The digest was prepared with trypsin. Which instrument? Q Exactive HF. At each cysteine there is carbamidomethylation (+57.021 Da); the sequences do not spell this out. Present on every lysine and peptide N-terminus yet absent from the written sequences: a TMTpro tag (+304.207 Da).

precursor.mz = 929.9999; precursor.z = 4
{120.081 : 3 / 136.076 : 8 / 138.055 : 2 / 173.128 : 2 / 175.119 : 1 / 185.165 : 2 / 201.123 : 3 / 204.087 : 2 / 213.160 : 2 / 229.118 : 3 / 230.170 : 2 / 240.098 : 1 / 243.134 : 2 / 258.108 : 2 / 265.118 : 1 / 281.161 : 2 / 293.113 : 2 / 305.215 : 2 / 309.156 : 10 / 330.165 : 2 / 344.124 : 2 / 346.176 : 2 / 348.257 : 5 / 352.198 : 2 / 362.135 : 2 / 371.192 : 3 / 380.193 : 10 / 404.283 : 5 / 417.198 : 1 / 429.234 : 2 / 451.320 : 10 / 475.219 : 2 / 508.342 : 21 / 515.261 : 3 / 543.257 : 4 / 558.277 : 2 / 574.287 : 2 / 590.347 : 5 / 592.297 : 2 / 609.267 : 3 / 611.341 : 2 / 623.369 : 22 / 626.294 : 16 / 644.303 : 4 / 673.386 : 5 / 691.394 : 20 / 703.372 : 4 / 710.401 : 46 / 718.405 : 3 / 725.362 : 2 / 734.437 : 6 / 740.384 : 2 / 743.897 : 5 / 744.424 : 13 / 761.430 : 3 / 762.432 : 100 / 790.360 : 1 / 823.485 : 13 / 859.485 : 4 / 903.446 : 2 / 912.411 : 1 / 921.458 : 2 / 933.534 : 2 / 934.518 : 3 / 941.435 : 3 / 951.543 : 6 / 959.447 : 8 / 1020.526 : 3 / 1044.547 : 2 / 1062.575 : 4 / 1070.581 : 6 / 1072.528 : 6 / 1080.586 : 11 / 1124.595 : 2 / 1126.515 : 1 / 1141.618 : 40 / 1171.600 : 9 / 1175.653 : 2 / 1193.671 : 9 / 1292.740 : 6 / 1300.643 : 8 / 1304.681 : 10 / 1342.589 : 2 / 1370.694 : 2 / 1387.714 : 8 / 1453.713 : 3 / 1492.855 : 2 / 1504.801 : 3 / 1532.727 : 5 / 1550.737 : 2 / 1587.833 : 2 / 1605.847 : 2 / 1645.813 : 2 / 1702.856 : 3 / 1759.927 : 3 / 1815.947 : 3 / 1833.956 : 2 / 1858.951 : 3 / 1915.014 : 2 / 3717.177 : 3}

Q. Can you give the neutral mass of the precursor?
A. 3715.970 Da. Working: subtract the proton mass 1.00728 from the m/z, then multiply by 4.

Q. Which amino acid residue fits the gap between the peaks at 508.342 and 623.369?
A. Here the gap is 115.027, a match for asparagine (N) with deamidation with its residue mass of 115.027.

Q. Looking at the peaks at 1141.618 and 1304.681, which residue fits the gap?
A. The residue matching the gap of 163.063 is tyrosine (Y), residue mass 163.063.

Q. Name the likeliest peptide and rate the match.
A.
#1 VGETAPPNAYTVTDLVEYSIVIEQLSN(+0.98)GK - high, 99%

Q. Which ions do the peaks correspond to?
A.
- 451.320: y1
- 508.342: y2
- 623.369: y3
- 710.401: y4
- 823.485: y5
- 951.543: y6
- 1080.586: y7
- 1193.671: y8
- 1292.740: y9
- 1492.855: y11
- 404.283: b1
- 590.347: b3
- 691.394: b4
- 762.432: b5
- 859.485: b6
- 1070.581: b8
- 1141.618: b9
- 1304.681: b10
- 1504.801: b12
- 1605.847: b13
- 1833.956: b15
- 933.534: y6-H2O
- 934.518: y6-NH3
- 1062.575: y7-H2O
- 1175.653: y8-H2O
- 673.386: b4-H2O
- 744.424: b5-H2O
- 1124.595: b9-NH3
- 1387.714: b11-H2O
- 1587.833: b13-H2O
- 1702.856: b14-H2O
- 1815.947: b15-H2O
- 1915.014: b16-H2O
- 734.437: a5
- 173.128: int. TV-CO
- 185.165: int. LV-CO
- 201.123: int. TV
- 213.160: int. LV
- 229.118: int. DL
- 240.098: int. EQ-H2O
- 243.134: int. IE
- 258.108: int. EQ
- 265.118: int. YT
- 293.113: int. EY
- 309.156: int. PPN
- 330.165: int. TDL
- 371.192: int. IEQ
- 380.193: int. APPN
- 417.198: int. TVTD
- 429.234: int. VTDL
- 543.257: int. PPNAY
- 644.303: int. PPNAYT
- 136.076: imm. Y
- 305.215: intact tag

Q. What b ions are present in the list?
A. b1, b3, b4, b5, b6, b8, b9, b10, b12, b13 and b15.

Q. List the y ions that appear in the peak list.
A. y1, y2, y3, y4, y5, y6, y7, y8, y9 and y11.